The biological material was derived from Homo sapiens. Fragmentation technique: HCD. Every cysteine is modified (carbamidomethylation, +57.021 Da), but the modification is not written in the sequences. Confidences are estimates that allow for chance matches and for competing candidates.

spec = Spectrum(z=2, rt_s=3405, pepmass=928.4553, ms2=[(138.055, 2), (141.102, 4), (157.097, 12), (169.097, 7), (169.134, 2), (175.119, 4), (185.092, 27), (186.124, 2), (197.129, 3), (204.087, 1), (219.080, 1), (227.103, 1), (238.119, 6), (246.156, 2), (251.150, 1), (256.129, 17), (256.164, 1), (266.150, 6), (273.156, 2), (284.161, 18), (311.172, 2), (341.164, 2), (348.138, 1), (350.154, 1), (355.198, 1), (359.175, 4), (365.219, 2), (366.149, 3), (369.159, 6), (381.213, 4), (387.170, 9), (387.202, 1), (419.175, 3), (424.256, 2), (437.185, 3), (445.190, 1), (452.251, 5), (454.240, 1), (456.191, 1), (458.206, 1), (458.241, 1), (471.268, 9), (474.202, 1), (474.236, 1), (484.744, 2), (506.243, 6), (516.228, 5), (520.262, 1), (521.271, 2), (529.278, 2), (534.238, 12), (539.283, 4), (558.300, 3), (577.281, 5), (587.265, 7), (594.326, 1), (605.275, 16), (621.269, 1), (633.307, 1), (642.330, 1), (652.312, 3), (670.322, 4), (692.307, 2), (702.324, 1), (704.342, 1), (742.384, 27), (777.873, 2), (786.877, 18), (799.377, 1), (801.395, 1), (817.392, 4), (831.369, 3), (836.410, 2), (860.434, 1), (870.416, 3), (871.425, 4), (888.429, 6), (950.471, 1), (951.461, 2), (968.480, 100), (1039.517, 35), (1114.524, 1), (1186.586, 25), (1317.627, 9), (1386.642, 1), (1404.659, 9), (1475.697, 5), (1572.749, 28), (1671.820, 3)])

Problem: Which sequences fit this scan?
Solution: SPVPASMFAPEPSSPGAAR 99%

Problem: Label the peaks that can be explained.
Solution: 968.480: y10, 1039.517: y11, 1572.749: y16, 742.384: y8, 185.092: b2, 1186.586: y12, 284.161: b3, 786.877: y16(2+), 256.129: int. PAS, 605.275: int. PASMFA, 157.097: a2, 534.238: int. PASMF, 387.170: int. PASM, 1404.659: y14, 1317.627: y13, 471.268: y5, 169.097: int. PA, 238.119: int. PAS-H2O, 266.150: b3-H2O, 888.429: b9, 452.251: b5, 1475.697: y15, 871.425: y9, 175.119: y1, 670.322: b7, 817.392: b8, 381.213: b4, 141.102: int. PA-CO, 539.283: b6, 652.312: b7-H2O, 197.129: int. PV, 437.185: int. ASMF, 366.149: int. SMF, 1671.820: y17, 558.300: y6, 870.416: b9-H2O, 169.134: int. PV-CO, 521.271: b6-H2O, 484.744: y10(2+), 365.219: int. PVPA, 777.873: y16-H2O(2+), 836.410: y17(2+), 424.256: a5, 951.461: y10-NH3, 246.156: y2, 799.377: b8-H2O, 1386.642: y14-H2O, 950.471: y10-H2O, 219.080: int. SM, 520.262: y11(2+), 227.103: int. PE, 860.434: a9, 348.138: int. SMF-H2O, 256.164: a3, 350.154: int. MFA, 1114.524: b11, 642.330: a7, 355.198: int. VPAS, 454.240: y5-NH3

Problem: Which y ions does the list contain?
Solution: y1, y2, y5, y6, y8, y9, y10, y11, y12, y13, y14, y15, y16 and y17.

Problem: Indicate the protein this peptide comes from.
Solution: GTP-binding protein 1 (GTPBP1, O00178), residues 12 to 30.

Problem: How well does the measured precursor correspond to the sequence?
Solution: The theoretical value, m/z 928.4540, yields a relative error of +1.4 ppm.

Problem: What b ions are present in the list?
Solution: b2, b3, b4, b5, b6, b7, b8, b9 and b11.